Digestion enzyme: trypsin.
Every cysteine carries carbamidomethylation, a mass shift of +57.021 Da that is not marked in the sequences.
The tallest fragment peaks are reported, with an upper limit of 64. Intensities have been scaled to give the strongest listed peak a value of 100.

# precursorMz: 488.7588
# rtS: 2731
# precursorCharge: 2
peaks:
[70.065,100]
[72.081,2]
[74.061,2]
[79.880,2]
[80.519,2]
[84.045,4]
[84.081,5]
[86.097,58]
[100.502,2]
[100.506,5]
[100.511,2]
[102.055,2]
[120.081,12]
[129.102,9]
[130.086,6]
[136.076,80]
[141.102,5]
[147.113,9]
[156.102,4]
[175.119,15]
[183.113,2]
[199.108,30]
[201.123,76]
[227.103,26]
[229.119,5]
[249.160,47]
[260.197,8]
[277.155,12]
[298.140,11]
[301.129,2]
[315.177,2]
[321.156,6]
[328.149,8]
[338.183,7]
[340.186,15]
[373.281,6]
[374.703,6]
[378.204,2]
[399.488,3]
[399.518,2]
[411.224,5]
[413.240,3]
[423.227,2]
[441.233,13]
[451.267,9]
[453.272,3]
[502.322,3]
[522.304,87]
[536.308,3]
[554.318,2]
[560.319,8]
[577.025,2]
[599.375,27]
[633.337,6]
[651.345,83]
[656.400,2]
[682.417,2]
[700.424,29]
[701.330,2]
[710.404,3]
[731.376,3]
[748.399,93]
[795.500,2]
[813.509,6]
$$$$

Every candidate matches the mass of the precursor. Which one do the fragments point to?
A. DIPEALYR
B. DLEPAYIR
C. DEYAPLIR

DIPEALYR, choice A. How many b and y ions match? 8 for A, 6 for B and 1 for C.

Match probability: 99%
Annotation: immonium P = 70.065 | y6 = 748.399 | y4 = 522.304 | y5 = 651.345 | immonium Y = 136.076 | a2 = 201.123 | immonium L/I = 86.097 | int(PE-CO) = 199.108 | int(PE) = 227.103 | y1 = 175.119 | int(IPE) = 340.186 | int(PEA) = 298.140 | y3 = 451.267 | y2 = 338.183 | y6++ = 374.703 | y5-H2O = 633.337 | y2-NH3 = 321.156 | int(IPEA) = 411.224 | b2 = 229.119 | immonium E-H2O = 84.045 | y6-NH3 = 731.376 | immonium E = 102.055
Probable second peptide in the scan: YLTPEIIK (2+), giving y1 = 147.113 | y2 = 260.197 | b2 = 277.155 | y3 = 373.281 | b3 = 378.204 | y4 = 502.322 | y5 = 599.375 | y6 = 700.424 | y7 = 813.509